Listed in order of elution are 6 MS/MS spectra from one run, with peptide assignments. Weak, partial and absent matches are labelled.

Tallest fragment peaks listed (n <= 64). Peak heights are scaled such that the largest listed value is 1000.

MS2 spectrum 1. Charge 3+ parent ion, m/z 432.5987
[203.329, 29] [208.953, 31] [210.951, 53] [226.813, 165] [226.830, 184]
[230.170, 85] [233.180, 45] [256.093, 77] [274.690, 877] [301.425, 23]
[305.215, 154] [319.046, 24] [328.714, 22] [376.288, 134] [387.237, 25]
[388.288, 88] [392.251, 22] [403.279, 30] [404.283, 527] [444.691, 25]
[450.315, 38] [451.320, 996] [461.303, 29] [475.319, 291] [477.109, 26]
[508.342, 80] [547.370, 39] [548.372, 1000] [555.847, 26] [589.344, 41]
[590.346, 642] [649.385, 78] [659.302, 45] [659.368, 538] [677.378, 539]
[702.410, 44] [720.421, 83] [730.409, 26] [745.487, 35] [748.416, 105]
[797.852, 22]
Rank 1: [TMTpro]-VAN[Deamidated]SAPK[TMTpro] (confidence 99%)
Precursor error: +0.1 ppm
Explained intensity: 82%
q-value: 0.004
Residues the ladder does not order: none
Assigned peaks:
[203.329, 29](none) [208.953, 31](none) [210.951, 53](none) [226.813, 165](none) [226.830, 184](none)
[230.170, 85](none) [233.180, 45](none) [256.093, 77](none) [274.690, 877](y2²⁺) [301.425, 23](none)
[305.215, 154](cleaved tag) [319.046, 24](none) [328.714, 22](none) [376.288, 134](a1) [387.237, 25](none)
[388.288, 88](none) [392.251, 22](none) [403.279, 30](none) [404.283, 527](b1) [444.691, 25](none)
[450.315, 38](none) [451.320, 996](y1) [461.303, 29](none) [475.319, 291](b2) [477.109, 26](none)
[508.342, 80](none) [547.370, 39](none) [548.372, 1000](y2) [555.847, 26](none) [589.344, 41](none)
[590.346, 642](b3) [649.385, 78](a4) [659.302, 45](none) [659.368, 538](b4-H2O) [677.378, 539](b4)
[702.410, 44](none) [720.421, 83](a5) [730.409, 26](b5-H2O) [745.487, 35](none) [748.416, 105](b5)
[797.852, 22](none)

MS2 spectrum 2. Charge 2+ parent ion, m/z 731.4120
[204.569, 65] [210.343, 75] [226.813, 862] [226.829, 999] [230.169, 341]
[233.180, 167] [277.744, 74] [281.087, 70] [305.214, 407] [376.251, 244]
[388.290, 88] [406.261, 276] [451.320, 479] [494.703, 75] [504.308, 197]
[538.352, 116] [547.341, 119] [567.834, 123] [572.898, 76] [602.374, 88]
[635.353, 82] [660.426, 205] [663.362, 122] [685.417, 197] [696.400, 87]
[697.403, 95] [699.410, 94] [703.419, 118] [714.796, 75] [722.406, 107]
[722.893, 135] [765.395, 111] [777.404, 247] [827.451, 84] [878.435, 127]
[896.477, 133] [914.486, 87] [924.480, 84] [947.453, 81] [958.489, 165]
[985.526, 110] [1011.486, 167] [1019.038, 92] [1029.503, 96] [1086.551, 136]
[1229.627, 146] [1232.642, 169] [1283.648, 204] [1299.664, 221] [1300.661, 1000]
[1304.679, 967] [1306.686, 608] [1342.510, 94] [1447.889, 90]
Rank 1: [TMTpro]-TAAN[Deamidated]NFSK[TMTpro] (confidence 90%)
Precursor error: -1.8 ppm
Explained intensity: 22%
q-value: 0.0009
Residues the ladder does not order: none
Assigned peaks:
[204.569, 65](none) [210.343, 75](none) [226.813, 862](none) [226.829, 999](none) [230.169, 341](none)
[233.180, 167](none) [277.744, 74](none) [281.087, 70](none) [305.214, 407](cleaved tag) [376.251, 244](none)
[388.290, 88](none) [406.261, 276](b1) [451.320, 479](y1) [494.703, 75](none) [504.308, 197](none)
[538.352, 116](y2) [547.341, 119](none) [567.834, 123](none) [572.898, 76](none) [602.374, 88](none)
[635.353, 82](none) [660.426, 205](none) [663.362, 122](b4) [685.417, 197](y3) [696.400, 87](none)
[697.403, 95](none) [699.410, 94](none) [703.419, 118](none) [714.796, 75](none) [722.406, 107](prec-H2O²⁺)
[722.893, 135](prec-NH3²⁺) [765.395, 111](none) [777.404, 247](b5) [827.451, 84](none) [878.435, 127](none)
[896.477, 133](y5-H2O) [914.486, 87](y5) [924.480, 84](b6) [947.453, 81](none) [958.489, 165](none)
[985.526, 110](y6) [1011.486, 167](none) [1019.038, 92](none) [1029.503, 96](none) [1086.551, 136](none)
[1229.627, 146](none) [1232.642, 169](none) [1283.648, 204](none) [1299.664, 221](none) [1300.661, 1000](none)
[1304.679, 967](none) [1306.686, 608](none) [1342.510, 94](none) [1447.889, 90](none)

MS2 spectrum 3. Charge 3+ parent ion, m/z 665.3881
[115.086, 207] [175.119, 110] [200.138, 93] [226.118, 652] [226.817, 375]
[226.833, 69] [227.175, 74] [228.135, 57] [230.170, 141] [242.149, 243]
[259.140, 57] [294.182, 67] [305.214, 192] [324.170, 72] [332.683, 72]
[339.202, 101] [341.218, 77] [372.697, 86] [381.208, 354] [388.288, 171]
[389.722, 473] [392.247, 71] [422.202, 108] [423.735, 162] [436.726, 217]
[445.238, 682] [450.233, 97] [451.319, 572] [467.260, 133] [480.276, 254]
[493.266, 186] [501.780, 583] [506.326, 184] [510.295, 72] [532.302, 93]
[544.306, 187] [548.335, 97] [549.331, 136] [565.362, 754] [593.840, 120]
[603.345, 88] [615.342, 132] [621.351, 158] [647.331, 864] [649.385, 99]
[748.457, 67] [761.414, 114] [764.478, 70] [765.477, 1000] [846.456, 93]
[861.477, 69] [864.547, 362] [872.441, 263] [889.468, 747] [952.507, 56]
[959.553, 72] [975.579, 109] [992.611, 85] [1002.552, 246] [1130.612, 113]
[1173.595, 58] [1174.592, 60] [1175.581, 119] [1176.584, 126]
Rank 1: [TMTpro]-SR[Deamidated]DPQLQVVTNK[TMTpro] (confidence 85%)
Precursor error: -1.4 ppm
Explained intensity: 72%
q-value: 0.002
Residues the ladder does not order: V9-T10
Assigned peaks:
[115.086, 207](none) [175.119, 110](none) [200.138, 93](QV-CO internal) [226.118, 652](PQ internal) [226.817, 375](none)
[226.833, 69](none) [227.175, 74](none) [228.135, 57](QV internal) [230.170, 141](none) [242.149, 243](QL internal)
[259.140, 57](none) [294.182, 67](none) [305.214, 192](cleaved tag) [324.170, 72](b3-NH3²⁺) [332.683, 72](b3²⁺)
[339.202, 101](PQL internal) [341.218, 77](LQV internal) [372.697, 86](b4-NH3²⁺) [381.208, 354](b4²⁺) [388.288, 171](none)
[389.722, 473](none) [392.247, 71](b1) [422.202, 108](none) [423.735, 162](none) [436.726, 217](b5-NH3²⁺)
[445.238, 682](b5²⁺) [450.233, 97](none) [451.319, 572](y1) [467.260, 133](PQLQ internal) [480.276, 254](none)
[493.266, 186](b6-NH3²⁺) [501.780, 583](b6²⁺) [506.326, 184](none) [510.295, 72](none) [532.302, 93](b2-NH3)
[544.306, 187](none) [548.335, 97](y2-NH3) [549.331, 136](b2) [565.362, 754](y2) [593.840, 120](none)
[603.345, 88](none) [615.342, 132](b8²⁺) [621.351, 158](none) [647.331, 864](b3-NH3) [649.385, 99](y3-NH3)
[748.457, 67](y4-NH3) [761.414, 114](b4) [764.478, 70](none) [765.477, 1000](y4) [846.456, 93](none)
[861.477, 69](a5) [864.547, 362](y5) [872.441, 263](b5-NH3) [889.468, 747](b5) [952.507, 56](none)
[959.553, 72](none) [975.579, 109](y6-NH3) [992.611, 85](y6) [1002.552, 246](b6) [1130.612, 113](b7)
[1173.595, 58](none) [1174.592, 60](none) [1175.581, 119](none) [1176.584, 126](none)

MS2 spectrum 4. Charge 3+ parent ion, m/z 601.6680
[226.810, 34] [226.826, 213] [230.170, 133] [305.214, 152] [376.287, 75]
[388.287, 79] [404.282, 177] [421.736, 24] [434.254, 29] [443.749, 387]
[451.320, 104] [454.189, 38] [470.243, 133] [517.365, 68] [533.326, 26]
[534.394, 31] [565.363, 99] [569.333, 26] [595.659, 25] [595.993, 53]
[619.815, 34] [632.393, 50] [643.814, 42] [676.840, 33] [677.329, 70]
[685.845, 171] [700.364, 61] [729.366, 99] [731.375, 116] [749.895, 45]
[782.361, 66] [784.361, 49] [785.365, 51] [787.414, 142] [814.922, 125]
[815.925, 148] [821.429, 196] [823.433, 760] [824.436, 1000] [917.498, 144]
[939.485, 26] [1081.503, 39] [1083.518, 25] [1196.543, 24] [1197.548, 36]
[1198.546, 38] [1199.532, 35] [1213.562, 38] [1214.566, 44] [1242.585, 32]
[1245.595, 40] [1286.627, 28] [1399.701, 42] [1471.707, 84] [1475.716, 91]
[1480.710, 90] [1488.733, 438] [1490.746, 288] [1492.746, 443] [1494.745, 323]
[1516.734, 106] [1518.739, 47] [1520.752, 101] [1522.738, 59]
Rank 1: [TMTpro]-VLNNGDLGENK[TMTpro], carrying a sodium ion in place of a proton (+21.982 Da) at an undetermined site (confidence 90%)
Assigned peaks:
[226.810, 34](none) [226.826, 213](none) [230.170, 133](none) [305.214, 152](cleaved tag) [376.287, 75](a1)
[388.287, 79](none) [404.282, 177](b1) [421.736, 24](none) [434.254, 29](none) [443.749, 387](y5²⁺)
[451.320, 104](y1) [454.189, 38](none) [470.243, 133](none) [517.365, 68](b2) [533.326, 26](none)
[534.394, 31](none) [565.363, 99](y2) [569.333, 26](none) [595.659, 25](prec-H2O³⁺) [595.993, 53](prec-NH3³⁺)
[619.815, 34](none) [632.393, 50](none) [643.814, 42](y9²⁺) [676.840, 33](none) [677.329, 70](none)
[685.845, 171](none) [700.364, 61](y10²⁺) [729.366, 99](none) [731.375, 116](none) [749.895, 45](none)
[782.361, 66](none) [784.361, 49](none) [785.365, 51](none) [787.414, 142](none) [814.922, 125](none)
[815.925, 148](none) [821.429, 196](none) [823.433, 760](none) [824.436, 1000](none) [917.498, 144](b6)
[939.485, 26](none) [1081.503, 39](none) [1083.518, 25](none) [1196.543, 24](none) [1197.548, 36](none)
[1198.546, 38](none) [1199.532, 35](none) [1213.562, 38](none) [1214.566, 44](none) [1242.585, 32](none)
[1245.595, 40](none) [1286.627, 28](y9) [1399.701, 42](y10) [1471.707, 84](none) [1475.716, 91](none)
[1480.710, 90](none) [1488.733, 438](none) [1490.746, 288](none) [1492.746, 443](none) [1494.745, 323](none)
[1516.734, 106](none) [1518.739, 47](none) [1520.752, 101](none) [1522.738, 59](none)

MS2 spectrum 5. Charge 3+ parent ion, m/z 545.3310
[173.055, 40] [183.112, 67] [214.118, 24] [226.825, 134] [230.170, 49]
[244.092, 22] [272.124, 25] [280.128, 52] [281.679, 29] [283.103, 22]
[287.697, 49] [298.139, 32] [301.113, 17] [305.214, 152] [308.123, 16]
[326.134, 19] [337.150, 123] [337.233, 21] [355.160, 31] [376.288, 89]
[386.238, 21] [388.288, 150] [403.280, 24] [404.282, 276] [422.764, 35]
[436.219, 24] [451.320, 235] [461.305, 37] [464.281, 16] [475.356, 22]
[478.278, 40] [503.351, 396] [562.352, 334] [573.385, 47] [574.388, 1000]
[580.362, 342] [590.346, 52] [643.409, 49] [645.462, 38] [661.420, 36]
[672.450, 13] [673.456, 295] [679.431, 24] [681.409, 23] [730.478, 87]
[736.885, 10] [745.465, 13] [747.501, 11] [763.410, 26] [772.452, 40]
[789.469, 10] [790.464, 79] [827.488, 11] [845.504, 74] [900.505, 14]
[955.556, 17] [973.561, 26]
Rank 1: [TMTpro]-VVAVGD[Dehydrated]QVEK[TMTpro] (confidence 55%); or [TMTpro]-VVAVGDQVE[Dehydrated]K[TMTpro] (confidence 20%)
Assigned peaks, assuming the first:
[173.055, 40](none) [183.112, 67](none) [214.118, 24](none) [226.825, 134](none) [230.170, 49](none)
[244.092, 22](none) [272.124, 25](none) [280.128, 52](none) [281.679, 29](y2-H2O²⁺) [283.103, 22](GD[Dehydrated]Q internal)
[287.697, 49](none) [298.139, 32](none) [301.113, 17](none) [305.214, 152](cleaved tag) [308.123, 16](none)
[326.134, 19](none) [337.150, 123](none) [337.233, 21](none) [355.160, 31](none) [376.288, 89](a1)
[386.238, 21](none) [388.288, 150](none) [403.280, 24](none) [404.282, 276](b1) [422.764, 35](none)
[436.219, 24](none) [451.320, 235](y1) [461.305, 37](none) [464.281, 16](none) [475.356, 22](a2)
[478.278, 40](none) [503.351, 396](b2) [562.352, 334](y2-H2O) [573.385, 47](none) [574.388, 1000](b3)
[580.362, 342](y2) [590.346, 52](none) [643.409, 49](none) [645.462, 38](a4) [661.420, 36](y3-H2O)
[672.450, 13](none) [673.456, 295](b4) [679.431, 24](y3) [681.409, 23](none) [730.478, 87](b5)
[736.885, 10](none) [745.465, 13](none) [747.501, 11](none) [763.410, 26](none) [772.452, 40](none)
[789.469, 10](none) [790.464, 79](y4-NH3) [827.488, 11](b6) [845.504, 74](none) [900.505, 14](none)
[955.556, 17](b7) [973.561, 26](none)

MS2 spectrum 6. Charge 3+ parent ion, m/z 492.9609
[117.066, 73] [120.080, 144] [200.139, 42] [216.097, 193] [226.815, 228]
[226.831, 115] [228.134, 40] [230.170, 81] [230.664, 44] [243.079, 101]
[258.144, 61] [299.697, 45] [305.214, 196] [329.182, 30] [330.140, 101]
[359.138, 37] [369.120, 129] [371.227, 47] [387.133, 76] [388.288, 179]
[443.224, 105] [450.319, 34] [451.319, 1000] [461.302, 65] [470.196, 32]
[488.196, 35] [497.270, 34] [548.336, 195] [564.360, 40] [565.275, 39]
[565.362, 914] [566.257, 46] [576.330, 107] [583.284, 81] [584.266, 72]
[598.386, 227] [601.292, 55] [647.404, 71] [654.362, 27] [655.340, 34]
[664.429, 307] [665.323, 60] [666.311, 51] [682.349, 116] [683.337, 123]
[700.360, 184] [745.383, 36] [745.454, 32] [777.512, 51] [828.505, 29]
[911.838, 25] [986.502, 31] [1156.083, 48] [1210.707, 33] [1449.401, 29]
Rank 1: NTNITGVIVNK[TMTpro] (confidence 99%)
Precursor error: -1.6 ppm
Explained intensity: 63%
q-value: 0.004
Residues the ladder does not order: N1-T2, T5-G6
Assigned peaks:
[117.066, 73](none) [120.080, 144](none) [200.139, 42](NI-CO internal) [216.097, 193](b2) [226.815, 228](none)
[226.831, 115](none) [228.134, 40](NI internal) [230.170, 81](none) [230.664, 44](none) [243.079, 101](none)
[258.144, 61](TGV internal) [299.697, 45](none) [305.214, 196](cleaved tag) [329.182, 30](TNI internal) [330.140, 101](b3)
[359.138, 37](none) [369.120, 129](none) [371.227, 47](ITGV internal) [387.133, 76](none) [388.288, 179](none)
[443.224, 105](b4) [450.319, 34](none) [451.319, 1000](y1) [461.302, 65](none) [470.196, 32](none)
[488.196, 35](none) [497.270, 34](none) [548.336, 195](y2-NH3) [564.360, 40](none) [565.275, 39](none)
[565.362, 914](y2) [566.257, 46](none) [576.330, 107](none) [583.284, 81](b6-H2O) [584.266, 72](b6-NH3)
[598.386, 227](none) [601.292, 55](b6) [647.404, 71](y3-NH3) [654.362, 27](none) [655.340, 34](none)
[664.429, 307](y3) [665.323, 60](none) [666.311, 51](none) [682.349, 116](b7-H2O) [683.337, 123](b7-NH3)
[700.360, 184](b7) [745.383, 36](none) [745.454, 32](none) [777.512, 51](y4) [828.505, 29](none)
[911.838, 25](none) [986.502, 31](none) [1156.083, 48](none) [1210.707, 33](none) [1449.401, 29](none)

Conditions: The proteins had been digested by trypsin. Spectrometer: Orbitrap Fusion Lumos.